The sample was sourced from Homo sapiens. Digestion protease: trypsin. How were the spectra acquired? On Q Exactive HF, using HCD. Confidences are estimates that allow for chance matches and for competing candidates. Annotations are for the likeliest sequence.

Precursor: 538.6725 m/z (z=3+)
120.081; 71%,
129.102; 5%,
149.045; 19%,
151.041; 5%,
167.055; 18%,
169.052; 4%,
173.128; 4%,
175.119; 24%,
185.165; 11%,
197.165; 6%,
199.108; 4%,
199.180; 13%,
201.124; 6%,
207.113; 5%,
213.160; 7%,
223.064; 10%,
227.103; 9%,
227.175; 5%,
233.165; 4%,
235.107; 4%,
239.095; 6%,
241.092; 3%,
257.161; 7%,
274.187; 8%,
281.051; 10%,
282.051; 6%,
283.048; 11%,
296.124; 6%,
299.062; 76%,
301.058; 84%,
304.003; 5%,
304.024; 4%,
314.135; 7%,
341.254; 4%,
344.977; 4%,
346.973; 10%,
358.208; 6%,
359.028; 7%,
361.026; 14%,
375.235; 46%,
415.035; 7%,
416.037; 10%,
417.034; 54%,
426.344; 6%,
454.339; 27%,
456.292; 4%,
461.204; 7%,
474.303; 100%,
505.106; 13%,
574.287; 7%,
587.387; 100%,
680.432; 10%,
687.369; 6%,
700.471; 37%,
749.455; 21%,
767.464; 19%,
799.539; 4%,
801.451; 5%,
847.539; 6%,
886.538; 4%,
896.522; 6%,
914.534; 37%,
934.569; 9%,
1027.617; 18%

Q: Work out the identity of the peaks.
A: {"175.119": "y1", "274.187": "y2", "375.235": "y3", "474.303": "y4", "587.387": "y5", "700.471": "y6", "847.539": "y7", "934.569": "y8", "341.254": "b3", "454.339": "b4", "680.432": "b6", "767.464": "b7", "914.534": "b8", "1027.617": "b9", "257.161": "y2-17", "358.208": "y3-17", "456.292": "y4-18", "749.455": "b7-18", "896.522": "b8-18", "426.344": "a4", "886.538": "a8", "173.128": "int(VT-28)", "185.165": "int(VL-28)", "199.108": "int(PE-28)", "199.180": "int(LL-28)", "201.124": "int(VT)", "207.113": "int(SF-28)", "213.160": "int(VL)", "227.103": "int(PE)", "227.175": "int(LL)", "235.107": "int(SF)", "296.124": "int(PES-18)", "314.135": "int(PES)", "461.204": "int(PESF)", "574.287": "int(PESFL)", "687.369": "int(PESFLI)", "120.081": "imm. F"}

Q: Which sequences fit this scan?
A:
- KVLLPESFLIVTVR: 0.99

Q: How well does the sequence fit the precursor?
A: The theoretical m/z is 538.6711, which gives an error of +2.5 ppm.

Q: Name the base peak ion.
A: The peak at m/z 474.303 belongs to y4, i.e. the last 4 residues (VTVR), charge 1+.

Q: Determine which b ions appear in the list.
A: b3, b4, b6, b7, b8 and b9.

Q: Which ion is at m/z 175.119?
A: The annotation at m/z 175.119 is y1, which stands for the last residue (R), charge 1+.